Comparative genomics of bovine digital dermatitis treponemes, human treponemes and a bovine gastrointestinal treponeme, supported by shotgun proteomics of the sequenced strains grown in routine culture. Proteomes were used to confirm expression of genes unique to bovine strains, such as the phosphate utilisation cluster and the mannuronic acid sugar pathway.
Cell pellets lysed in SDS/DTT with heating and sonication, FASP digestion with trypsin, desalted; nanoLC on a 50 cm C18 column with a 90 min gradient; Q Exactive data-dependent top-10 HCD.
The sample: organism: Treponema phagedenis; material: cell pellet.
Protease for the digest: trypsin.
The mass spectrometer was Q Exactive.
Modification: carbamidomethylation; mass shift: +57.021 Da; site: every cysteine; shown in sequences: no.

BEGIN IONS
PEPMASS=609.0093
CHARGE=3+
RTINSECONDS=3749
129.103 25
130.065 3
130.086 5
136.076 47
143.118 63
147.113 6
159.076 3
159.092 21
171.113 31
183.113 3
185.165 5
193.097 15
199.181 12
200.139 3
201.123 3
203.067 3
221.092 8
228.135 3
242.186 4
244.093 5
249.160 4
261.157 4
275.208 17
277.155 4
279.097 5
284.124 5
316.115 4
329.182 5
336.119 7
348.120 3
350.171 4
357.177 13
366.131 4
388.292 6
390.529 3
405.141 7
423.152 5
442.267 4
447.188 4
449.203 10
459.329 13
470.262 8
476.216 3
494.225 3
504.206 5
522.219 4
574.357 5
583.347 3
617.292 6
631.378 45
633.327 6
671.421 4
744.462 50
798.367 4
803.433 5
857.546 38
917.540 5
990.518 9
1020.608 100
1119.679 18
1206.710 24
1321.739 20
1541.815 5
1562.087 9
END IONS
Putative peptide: AVLGYDSVYLLGDAIKK (confident)
Mods: none | Formula: C85H137N19O25 | Calculated monoisotopic mass: 1824.0033 Da | Mass error: +1.5 ppm | Intensity explained: 79% | Backbone bonds with an ion: 14 of 16 | Order not shown by the fragments: A1-V2, G4-Y5
Ions assigned: {"y1-H2O": 129.103, "y1-NH3": 130.086, "Y immonium": 136.076, "a2": 143.118, "y1": 147.113, "b2": 171.113, "GY-CO internal": 193.097, "DS internal": 203.067, "GY internal": 221.092, "IK internal": 242.186, "GDA internal": 244.093, "YL-CO internal": 249.160, "y2": 275.208, "YL internal": 277.155, "YD internal": 279.097, "GYD internal": 336.119, "YDS-H2O internal": 348.120, "SVY internal": 350.171, "LGDA internal": 357.177, "YDS internal": 366.131, "y3": 388.292, "GYDS internal": 423.152, "LGYD internal": 449.203, "y4": 459.329, "y5": 574.357, "y6": 631.378, "y7": 744.462, "y8": 857.546, "y9": 1020.608, "y10": 1119.679, "y11": 1206.710, "y12": 1321.739, "y14": 1541.815}